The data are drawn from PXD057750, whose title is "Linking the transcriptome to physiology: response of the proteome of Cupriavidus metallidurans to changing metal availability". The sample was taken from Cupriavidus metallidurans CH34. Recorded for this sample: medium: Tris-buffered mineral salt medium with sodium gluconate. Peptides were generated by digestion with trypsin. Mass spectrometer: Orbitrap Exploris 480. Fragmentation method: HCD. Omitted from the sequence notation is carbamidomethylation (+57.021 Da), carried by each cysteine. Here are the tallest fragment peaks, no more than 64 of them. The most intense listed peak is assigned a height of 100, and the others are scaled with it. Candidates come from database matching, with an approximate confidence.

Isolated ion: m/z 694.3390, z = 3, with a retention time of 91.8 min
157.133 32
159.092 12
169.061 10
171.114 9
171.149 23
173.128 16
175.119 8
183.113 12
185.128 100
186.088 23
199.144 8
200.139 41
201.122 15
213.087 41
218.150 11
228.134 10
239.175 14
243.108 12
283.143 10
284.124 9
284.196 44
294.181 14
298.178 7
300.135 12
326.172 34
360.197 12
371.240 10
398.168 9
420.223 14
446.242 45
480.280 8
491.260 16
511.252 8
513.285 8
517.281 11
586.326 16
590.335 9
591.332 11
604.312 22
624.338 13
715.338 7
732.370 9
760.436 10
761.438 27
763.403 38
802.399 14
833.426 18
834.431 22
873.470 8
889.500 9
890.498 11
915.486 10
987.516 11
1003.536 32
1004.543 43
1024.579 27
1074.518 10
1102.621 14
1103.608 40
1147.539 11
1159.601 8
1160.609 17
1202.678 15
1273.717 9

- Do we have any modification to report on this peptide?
  No reportable modification.

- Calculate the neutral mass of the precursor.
  First m/z − 1.00728, then × 3: 2079.995 Da.

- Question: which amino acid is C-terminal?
  Residue: lysine (K).

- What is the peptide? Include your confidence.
  ANPDIIFYGGAETQSAPMAK, secure, 99%

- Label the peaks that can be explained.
  169.061 b2-NH3, 186.088 b2, 200.139 y2-H2O, 201.122 y2-NH3, 218.150 y2, 283.143 b3, 398.168 b4, 446.242 y4, 511.252 b5, 517.281 y5, 604.312 y6, 624.338 b6, 715.338 y7-NH3, 732.370 y7, 833.426 y8, 1147.539 y12
Probable co-eluting peptide: IAVVNQGLVASWK (2+, m/z 692.90): 185.128 b2, 284.196 b3, 420.223 y3, 491.260 y4, 590.335 y5, 760.436 y7